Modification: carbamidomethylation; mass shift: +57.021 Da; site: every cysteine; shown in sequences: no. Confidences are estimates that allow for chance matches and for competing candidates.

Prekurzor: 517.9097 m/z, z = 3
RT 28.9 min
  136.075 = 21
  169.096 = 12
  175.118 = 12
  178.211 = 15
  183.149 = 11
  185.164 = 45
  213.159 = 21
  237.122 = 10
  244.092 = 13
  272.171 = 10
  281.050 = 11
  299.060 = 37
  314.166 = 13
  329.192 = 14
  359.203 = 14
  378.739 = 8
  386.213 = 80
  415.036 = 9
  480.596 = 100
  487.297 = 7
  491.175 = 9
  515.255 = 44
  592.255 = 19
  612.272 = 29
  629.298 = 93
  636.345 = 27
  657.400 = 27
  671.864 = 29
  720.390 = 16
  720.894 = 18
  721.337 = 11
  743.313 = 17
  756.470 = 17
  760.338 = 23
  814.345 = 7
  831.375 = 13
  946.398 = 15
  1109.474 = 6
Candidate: IVETYDAMNEGGPR [firm]
Modified residues: none
Elemental formula: C65H102N18O24S
Precursor mass error: +2.4 ppm
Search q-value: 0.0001
Organism: Mycolicibacterium smegmatis
Neutral mass: 1550.707 Da
Residues the ladder does not order: I1-V2, E3-T4
Fragment assignments: 136.075 (imm Y); 175.118 (y1); 185.164 (a2); 213.159 (b2); 244.092 (internal-NE); 272.171 (y2); 329.192 (y3); 386.213 (y4); 515.255 (y5); 612.272 (y6-NH3); 629.298 (y6); 721.337 (b6); 743.313 (y7-NH3); 760.338 (y7); 814.345 (y8-NH3); 831.375 (y8); 946.398 (y9); 1109.474 (y10)
Likely interfering peptide: IPAACNGLVGLKPSR/3 at m/z 518.29, with 359.203 (y3); 487.297 (y4); 657.400 (y6); 756.470 (y7)

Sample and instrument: Sample: Mycolicibacterium smegmatis. The sample: material: cells; genotype: ApeB-FLAG; treatment: anhydrotetracycline induction; dose: 10 ng/mL anhydrotetracycline; time: stationary phase (24 h); medium: Middlebrook 7H9 with 0.2% glycerol and 0.05% Tween 80; extract: anti-FLAG immunoprecipitation eluate. Cleaved with trypsin. Run on Orbitrap Fusion Lumos, fragmented with HCD.